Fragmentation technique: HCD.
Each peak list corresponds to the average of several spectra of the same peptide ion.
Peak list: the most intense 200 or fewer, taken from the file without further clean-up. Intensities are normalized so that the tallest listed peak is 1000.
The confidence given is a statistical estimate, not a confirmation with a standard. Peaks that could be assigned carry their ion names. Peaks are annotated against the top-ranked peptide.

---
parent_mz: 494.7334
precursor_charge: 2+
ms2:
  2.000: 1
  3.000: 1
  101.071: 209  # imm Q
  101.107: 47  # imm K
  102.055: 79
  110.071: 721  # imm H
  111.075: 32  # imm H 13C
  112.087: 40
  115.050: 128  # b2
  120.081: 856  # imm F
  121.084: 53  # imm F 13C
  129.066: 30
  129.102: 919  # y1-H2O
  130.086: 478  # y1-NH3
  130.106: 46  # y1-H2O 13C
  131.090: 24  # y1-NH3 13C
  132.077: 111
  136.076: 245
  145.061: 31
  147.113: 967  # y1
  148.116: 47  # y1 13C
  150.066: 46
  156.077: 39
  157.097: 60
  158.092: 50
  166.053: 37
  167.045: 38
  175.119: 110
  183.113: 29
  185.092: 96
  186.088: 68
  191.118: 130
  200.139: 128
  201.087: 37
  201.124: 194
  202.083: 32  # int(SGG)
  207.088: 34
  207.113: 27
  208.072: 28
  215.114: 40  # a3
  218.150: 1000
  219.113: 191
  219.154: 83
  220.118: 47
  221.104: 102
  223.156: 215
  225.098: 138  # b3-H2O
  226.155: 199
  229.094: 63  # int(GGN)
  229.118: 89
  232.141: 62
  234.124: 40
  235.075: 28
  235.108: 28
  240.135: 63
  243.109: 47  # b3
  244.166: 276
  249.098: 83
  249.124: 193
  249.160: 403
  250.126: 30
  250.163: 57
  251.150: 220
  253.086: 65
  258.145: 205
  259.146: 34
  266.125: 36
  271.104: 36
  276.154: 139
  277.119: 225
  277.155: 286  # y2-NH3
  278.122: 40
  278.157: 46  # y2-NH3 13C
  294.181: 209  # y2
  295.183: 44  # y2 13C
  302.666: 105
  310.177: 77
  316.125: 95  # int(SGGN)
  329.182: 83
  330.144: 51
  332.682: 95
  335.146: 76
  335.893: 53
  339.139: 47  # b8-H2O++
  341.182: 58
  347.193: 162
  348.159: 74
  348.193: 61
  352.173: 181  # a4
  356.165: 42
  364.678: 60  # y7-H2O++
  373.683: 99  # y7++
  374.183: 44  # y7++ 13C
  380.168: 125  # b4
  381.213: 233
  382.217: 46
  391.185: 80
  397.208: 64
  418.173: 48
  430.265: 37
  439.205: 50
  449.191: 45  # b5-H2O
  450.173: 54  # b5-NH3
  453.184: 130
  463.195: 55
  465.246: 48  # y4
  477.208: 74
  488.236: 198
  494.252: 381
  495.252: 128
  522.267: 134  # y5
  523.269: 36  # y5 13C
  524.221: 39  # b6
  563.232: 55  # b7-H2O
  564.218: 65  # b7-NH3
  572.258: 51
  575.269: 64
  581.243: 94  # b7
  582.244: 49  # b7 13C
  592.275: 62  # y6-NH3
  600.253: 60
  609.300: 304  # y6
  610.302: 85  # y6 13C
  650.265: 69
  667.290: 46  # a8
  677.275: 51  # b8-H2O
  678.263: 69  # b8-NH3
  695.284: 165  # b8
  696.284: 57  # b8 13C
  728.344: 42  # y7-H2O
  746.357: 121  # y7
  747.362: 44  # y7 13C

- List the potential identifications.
  GGQHSGGNFK (prob. 99%)